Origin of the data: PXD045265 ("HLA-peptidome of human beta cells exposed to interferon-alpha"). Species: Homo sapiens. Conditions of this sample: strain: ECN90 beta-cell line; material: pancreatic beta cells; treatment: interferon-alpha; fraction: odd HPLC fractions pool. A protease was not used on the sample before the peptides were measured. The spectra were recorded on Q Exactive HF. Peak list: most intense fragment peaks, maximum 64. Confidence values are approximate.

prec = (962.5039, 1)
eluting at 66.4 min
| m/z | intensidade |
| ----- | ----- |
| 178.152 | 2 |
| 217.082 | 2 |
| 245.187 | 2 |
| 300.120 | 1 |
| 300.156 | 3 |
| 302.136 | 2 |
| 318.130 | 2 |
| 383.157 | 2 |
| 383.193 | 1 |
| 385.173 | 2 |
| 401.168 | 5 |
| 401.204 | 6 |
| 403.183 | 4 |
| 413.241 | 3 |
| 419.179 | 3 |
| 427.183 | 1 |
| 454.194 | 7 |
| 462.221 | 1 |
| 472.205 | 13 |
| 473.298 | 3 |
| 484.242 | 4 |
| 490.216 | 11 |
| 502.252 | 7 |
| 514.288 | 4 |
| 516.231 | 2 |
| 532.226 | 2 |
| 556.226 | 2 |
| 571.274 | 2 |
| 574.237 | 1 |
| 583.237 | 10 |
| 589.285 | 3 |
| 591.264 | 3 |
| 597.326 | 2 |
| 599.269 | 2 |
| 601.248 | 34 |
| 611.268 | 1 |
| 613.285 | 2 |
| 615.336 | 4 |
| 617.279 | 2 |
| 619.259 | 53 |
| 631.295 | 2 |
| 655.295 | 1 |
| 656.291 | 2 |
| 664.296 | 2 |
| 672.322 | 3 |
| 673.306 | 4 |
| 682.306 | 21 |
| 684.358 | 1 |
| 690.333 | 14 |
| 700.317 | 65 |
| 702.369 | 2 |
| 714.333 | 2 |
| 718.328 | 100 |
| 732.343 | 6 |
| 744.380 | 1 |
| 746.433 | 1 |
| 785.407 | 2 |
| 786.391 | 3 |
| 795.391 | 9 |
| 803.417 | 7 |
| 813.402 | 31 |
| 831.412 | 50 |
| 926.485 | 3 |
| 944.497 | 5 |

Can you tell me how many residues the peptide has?
Residues: 9.

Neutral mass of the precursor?
Evaluating 1 × (m/z − 1.00728) gives 961.497 Da.

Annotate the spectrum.
245.187 y2 | 473.298 y4 | 746.433 y7 | 217.082 b2 | 318.130 b3 | 419.179 b4 | 490.216 b5 | 619.259 b6 | 718.328 b7 | 831.412 b8 | 401.168 b4-H2O | 472.205 b5-H2O | 601.248 b6-H2O | 700.317 b7-H2O | 813.402 b8-H2O | 462.221 a5 | 591.264 a6 | 690.333 a7 | 803.417 a8 | 944.497 prec-H2O | 300.156 int AEV | 302.136 int TAE | 401.204 int TAEV | 403.183 int ETTA | 413.241 int AEVI

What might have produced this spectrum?
SETTAEVII [0.99]

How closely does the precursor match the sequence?
The calculated m/z comes out at 962.5041, for an error of -0.2 ppm.